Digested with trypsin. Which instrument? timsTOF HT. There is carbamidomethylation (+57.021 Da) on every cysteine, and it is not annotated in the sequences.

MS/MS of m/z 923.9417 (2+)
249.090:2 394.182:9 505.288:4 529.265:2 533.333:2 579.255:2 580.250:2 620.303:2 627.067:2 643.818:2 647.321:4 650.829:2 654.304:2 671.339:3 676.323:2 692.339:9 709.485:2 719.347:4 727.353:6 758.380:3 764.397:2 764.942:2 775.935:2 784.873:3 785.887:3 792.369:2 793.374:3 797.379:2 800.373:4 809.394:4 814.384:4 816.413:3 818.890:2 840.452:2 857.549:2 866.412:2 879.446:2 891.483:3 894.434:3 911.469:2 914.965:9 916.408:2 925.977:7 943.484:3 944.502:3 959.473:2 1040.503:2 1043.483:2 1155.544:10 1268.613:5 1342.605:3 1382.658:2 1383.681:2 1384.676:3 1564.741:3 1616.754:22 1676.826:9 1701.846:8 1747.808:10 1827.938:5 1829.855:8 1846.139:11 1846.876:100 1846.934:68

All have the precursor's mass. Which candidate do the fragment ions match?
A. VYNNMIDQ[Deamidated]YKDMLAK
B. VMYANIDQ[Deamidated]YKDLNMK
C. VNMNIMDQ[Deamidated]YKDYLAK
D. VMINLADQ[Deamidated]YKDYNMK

B, sequence VMYANIDQ[Deamidated]YKDLNMK.

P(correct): 98%
Peak identities: [(1846.876, "precursor"), (1616.754, "y13"), (1155.544, "y9"), (1747.808, "y14"), (394.182, "b3"), (692.339, "b6"), (727.353, "y12(2+)"), (1268.613, "y10"), (505.288, "y4"), (719.347, "b12-H2O(2+)"), (800.373, "y13-NH3(2+)"), (894.434, "y7-NH3"), (1342.605, "b11"), (579.255, "b5"), (620.303, "y5"), (1382.658, "y11"), (911.469, "y7"), (1040.503, "y8")]